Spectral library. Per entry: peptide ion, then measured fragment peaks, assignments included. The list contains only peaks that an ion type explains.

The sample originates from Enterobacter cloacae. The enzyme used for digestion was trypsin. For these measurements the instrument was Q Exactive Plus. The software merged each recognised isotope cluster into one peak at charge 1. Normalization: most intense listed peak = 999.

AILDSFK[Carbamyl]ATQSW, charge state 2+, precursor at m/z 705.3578
peak_mz = 292.1298 | h = 999 | id = y2+
peak_mz = 205.0977 | h = 607 | id = y1+
peak_mz = 521.2374 | h = 151 | id = y4+
peak_mz = 592.2740 | h = 144 | id = y5+
peak_mz = 402.1785 | h = 130 | id = y3-H2O+
peak_mz = 696.3551 | h = 122 | id = parent-H2O++
peak_mz = 420.1857 | h = 120 | id = y3+
peak_mz = 388.1822 | h = 116 | id = internal ATQS
peak_mz = 801.4202 | h = 114 | id = b7-NH3+
peak_mz = 298.2134 | h = 104 | id = b3+
peak_mz = 647.3401 | h = 102 | id = b6+
peak_mz = 818.4426 | h = 97 | id = b7+
peak_mz = 413.2415 | h = 90 | id = b4+
peak_mz = 889.4772 | h = 90 | id = b8+
peak_mz = 575.2490 | h = 89 | id = y5-NH3+
peak_mz = 574.2630 | h = 87 | id = y5-H2O+
peak_mz = 504.2102 | h = 86 | id = y4-NH3+
peak_mz = 629.3325 | h = 82 | id = b6-H2O+
peak_mz = 274.1205 | h = 74 | id = y2-H2O+
peak_mz = 990.5250 | h = 71 | id = b9+
Confidence in the match: high, 90%

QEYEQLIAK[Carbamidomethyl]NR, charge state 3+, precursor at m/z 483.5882
peak_mz = 545.3175 | h = 999 | id = y4+
peak_mz = 136.0761 | h = 924 | id = Y immonium
peak_mz = 658.4047 | h = 573 | id = y5+
peak_mz = 175.1195 | h = 457 | id = y1+
peak_mz = 660.2606 | h = 281 | id = b5-H2O+
peak_mz = 474.2813 | h = 209 | id = y3+
peak_mz = 102.0555 | h = 204 | id = E immonium
peak_mz = 240.0980 | h = 189 | id = b2-H2O+
peak_mz = 101.0717 | h = 168 | id = a1+
peak_mz = 771.4847 | h = 160 | id = y6+
peak_mz = 773.3505 | h = 146 | id = b6-H2O+
peak_mz = 1010.5764 | h = 134 | id = y8-H2O+
peak_mz = 421.1703 | h = 128 | id = b3+
peak_mz = 258.1091 | h = 126 | id = b2+
peak_mz = 441.7648 | h = 114 | id = y7-NH3++
peak_mz = 289.1632 | h = 99 | id = y2+
peak_mz = 241.0814 | h = 80 | id = b2-NH3+
peak_mz = 532.2034 | h = 73 | id = b4-H2O+
Confidence in the match: high, 90%

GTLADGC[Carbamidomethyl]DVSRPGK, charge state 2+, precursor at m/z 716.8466
peak_mz = 1432.6890 | h = 999 | id = parent+
peak_mz = 1090.4976 | h = 831 | id = y10+
peak_mz = 975.4701 | h = 761 | id = y9+
peak_mz = 1161.5342 | h = 756 | id = y11+
peak_mz = 254.1508 | h = 488 | id = b3-H2O+
peak_mz = 1274.6194 | h = 259 | id = y12+
peak_mz = 544.3226 | h = 212 | id = y5+
peak_mz = 758.4212 | h = 205 | id = y7+
peak_mz = 301.1881 | h = 196 | id = y3+
peak_mz = 643.3911 | h = 183 | id = y6+
peak_mz = 272.1614 | h = 168 | id = b3+
peak_mz = 918.4457 | h = 151 | id = y8+
peak_mz = 1132.5062 | h = 120 | id = b11+
peak_mz = 300.1549 | h = 68 | id = internal LAD
peak_mz = 129.1030 | h = 66 | id = y1-H2O+
peak_mz = 159.0773 | h = 65 | id = b2+
peak_mz = 457.2912 | h = 58 | id = y4+
peak_mz = 343.1999 | h = 57 | id = b4+
peak_mz = 185.1290 | h = 46 | id = internal LA
peak_mz = 147.1135 | h = 44 | id = y1+
peak_mz = 1073.4662 | h = 42 | id = y10-NH3+
peak_mz = 141.0661 | h = 38 | id = b2-H2O+
peak_mz = 131.0816 | h = 38 | id = a2+
peak_mz = 440.2133 | h = 37 | id = b5-H2O+
peak_mz = 790.3078 | h = 33 | id = b8+
peak_mz = 187.1446 | h = 32 | id = internal TL-CO
peak_mz = 458.2267 | h = 27 | id = b5+
peak_mz = 133.0431 | h = 23 | id = C(cam) immonium
peak_mz = 315.2032 | h = 23 | id = a4+
peak_mz = 572.2655 | h = 22 | id = y11-H2O++
peak_mz = 204.1350 | h = 20 | id = y2+
peak_mz = 215.1390 | h = 20 | id = internal TL
peak_mz = 157.1339 | h = 19 | id = internal LA-CO
peak_mz = 325.1882 | h = 19 | id = b4-H2O+
peak_mz = 688.3369 | h = 19 | id = y13++
peak_mz = 628.8066 | h = 18 | id = y12-H2O++
Confidence in the match: very high, 99%